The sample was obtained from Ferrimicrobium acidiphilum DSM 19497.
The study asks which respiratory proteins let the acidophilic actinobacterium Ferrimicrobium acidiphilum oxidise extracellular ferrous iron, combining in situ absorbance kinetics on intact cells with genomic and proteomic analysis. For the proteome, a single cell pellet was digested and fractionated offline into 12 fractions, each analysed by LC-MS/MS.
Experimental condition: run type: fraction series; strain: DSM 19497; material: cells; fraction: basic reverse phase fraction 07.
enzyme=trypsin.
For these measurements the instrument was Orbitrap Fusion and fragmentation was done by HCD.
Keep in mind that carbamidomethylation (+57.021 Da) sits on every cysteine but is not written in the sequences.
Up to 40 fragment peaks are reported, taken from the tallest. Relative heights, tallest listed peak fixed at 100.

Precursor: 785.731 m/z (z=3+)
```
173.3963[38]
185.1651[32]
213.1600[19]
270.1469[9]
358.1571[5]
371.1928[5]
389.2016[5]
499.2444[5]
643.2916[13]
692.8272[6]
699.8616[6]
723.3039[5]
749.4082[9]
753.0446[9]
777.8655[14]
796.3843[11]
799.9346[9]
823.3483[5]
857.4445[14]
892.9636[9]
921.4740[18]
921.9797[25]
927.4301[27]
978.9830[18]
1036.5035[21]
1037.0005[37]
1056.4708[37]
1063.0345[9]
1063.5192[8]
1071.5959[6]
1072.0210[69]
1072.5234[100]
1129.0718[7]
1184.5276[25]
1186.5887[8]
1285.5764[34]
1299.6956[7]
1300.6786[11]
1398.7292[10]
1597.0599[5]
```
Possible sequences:
#1 VLADDGADTVVLDSSHAQLTTAR | 0.90
PTMs: none | Intensity explained: 57% | Backbone bonds with an ion: 10 of 22 | Protein: Ubiquinone/menaquinone biosynthesis C-methyltransferase UbiE (ubiE2, A0A0D8FUA6) | Residues: 70-92 | Residues whose order the peaks leave open: V1-L2, V11-L12, D13-R23
Peaks accounted for: 185.17 -> a2, 213.16 -> b2, 749.41 -> y14^2, 799.93 -> y15^2, 857.44 -> y16^2, 892.96 -> y17^2, 921.47 -> y18^2, 921.98 -> y18^2+i, 978.98 -> y19^2, 1036.50 -> y20^2, 1037.00 -> y20^2+i, 1063.52 -> y21-NH3^2, 1072.02 -> y21^2, 1072.52 -> y21^2+i, 1186.59 -> y11, 1398.73 -> y13